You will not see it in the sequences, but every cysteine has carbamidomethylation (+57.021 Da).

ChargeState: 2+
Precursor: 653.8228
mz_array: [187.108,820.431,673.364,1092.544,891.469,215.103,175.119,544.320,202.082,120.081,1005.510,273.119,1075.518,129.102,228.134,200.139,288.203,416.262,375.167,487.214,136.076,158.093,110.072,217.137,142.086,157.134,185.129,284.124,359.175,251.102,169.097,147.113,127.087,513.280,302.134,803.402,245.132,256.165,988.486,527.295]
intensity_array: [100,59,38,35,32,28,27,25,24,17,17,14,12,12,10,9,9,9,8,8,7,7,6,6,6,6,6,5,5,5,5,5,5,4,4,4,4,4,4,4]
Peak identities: 175.12: y1 | 288.20: y2 | 416.26: y3 | 544.32: y4 | 673.36: y5 | 820.43: y6 | 891.47: y7 | 1005.51: y8 | 1092.54: y9 | 215.10: b2 | 302.13: b3 | 487.21: b5 | 158.09: y1-NH3 | 527.30: y4-NH3 | 803.40: y6-NH3 | 988.49: y8-NH3 | 1075.52: y9-NH3 | 284.12: b3-H2O | 187.11: a2 | 202.08: int(SN) | 273.12: int(SNA) | 120.08: imm. F
Plausible peptides:
1. DVSNAFEQQLR, confident, 99%
PTMs: none
Error: -0.2 ppm
Matched intensity: 81%
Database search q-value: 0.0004
Precursor neutral mass: 1305.631 Da
Order taken from the database: D1-V2

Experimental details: Species in the dataset: Spodoptera frugiperda and Trichoplusia ni. Experimental condition: strain: Sf21; material: cells; extract: tryptic peptides, high pH reversed-phase prefractionated; method: MaxQuant Andromeda peak list, HCD FTMS. Cleaved with trypsin. Processing: isotope clusters collapsed and converted to charge 1; other peaks left as measured.